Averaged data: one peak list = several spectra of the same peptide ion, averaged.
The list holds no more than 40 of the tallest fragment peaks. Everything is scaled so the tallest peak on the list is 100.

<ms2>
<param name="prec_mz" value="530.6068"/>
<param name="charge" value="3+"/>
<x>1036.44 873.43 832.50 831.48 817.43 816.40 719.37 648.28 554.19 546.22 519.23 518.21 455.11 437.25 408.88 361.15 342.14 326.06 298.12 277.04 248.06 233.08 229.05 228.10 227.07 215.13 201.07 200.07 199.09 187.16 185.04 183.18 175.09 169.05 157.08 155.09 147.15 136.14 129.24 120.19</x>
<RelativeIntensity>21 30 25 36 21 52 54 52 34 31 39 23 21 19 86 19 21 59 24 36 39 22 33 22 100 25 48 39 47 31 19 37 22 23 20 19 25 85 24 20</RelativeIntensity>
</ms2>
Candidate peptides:
  LDPEVYGPAESAITK, 99%
Modified residues: none | Matched intensity: 54% | Bond coverage: 12 of 14 | Order taken from the database: L1-D2, S11-A12
Marked peaks: y8++ (408.88), imm Y (136.14), b3+ (326.06), y7+ (719.37), y6+ (648.28), y8+ (816.40), a2+ (201.07), y2+ (248.06), y5+ (519.23), b5+ (554.19), b2+ (229.05), y9+ (873.43), y1+ (147.15), a3+ (298.12), y8+ 13C (817.43), y10+ (1036.44), b4+ (455.11), y3+ (361.15), y9++ (437.25)

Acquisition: Biological source: Zea mays. Peptide fragmentation: HCD. Fragment tolerance: 0.5 m/z.